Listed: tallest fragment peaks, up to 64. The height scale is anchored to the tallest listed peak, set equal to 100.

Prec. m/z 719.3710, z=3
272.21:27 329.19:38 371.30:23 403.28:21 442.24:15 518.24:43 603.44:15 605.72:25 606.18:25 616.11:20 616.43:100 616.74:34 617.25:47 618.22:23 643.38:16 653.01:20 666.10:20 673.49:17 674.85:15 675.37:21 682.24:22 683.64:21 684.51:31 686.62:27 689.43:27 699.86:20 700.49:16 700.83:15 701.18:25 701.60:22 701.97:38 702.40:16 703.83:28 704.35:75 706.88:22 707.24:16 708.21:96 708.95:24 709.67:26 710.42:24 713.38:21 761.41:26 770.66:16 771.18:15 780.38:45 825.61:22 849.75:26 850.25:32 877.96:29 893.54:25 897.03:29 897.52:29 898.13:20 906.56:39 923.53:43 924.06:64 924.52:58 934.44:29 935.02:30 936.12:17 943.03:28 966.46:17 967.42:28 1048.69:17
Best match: IKYESGTLEELLYVDMPR
Estimated probability: 90%
Also possible: n/a
Modifications: none
Molecular formula: C97H154N22O31S
Monoisotopic mass: 2155.0871 Da
Precursor error: +1.9 ppm
Backbone bonds with an ion: 6 of 17
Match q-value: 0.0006
Measured neutral mass: 2155.091 Da
Residues the ladder does not order: I1-L11, P17-R18
Ion assignments: {"y2": 272.21, "y3": 403.28, "y4": 518.24, "y6": 780.38, "y7": 893.54, "b13^2": 770.66, "b16^2": 943.03, "b7-H2O or b13-H2O^2": 761.41}

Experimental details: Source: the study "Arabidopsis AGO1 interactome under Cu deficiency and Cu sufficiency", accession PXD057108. Source organism: Arabidopsis thaliana. Sample details: strain: Col-0; material: seedlings; time: 12 days growth; extract: Strep-Tactin affinity purification of TST-AGO1 complexes. Cleavage enzyme: trypsin. The instrument in this experiment was Orbitrap Fusion; ions were fragmented by CID. Fragment m/z values are accurate only to about 0.5.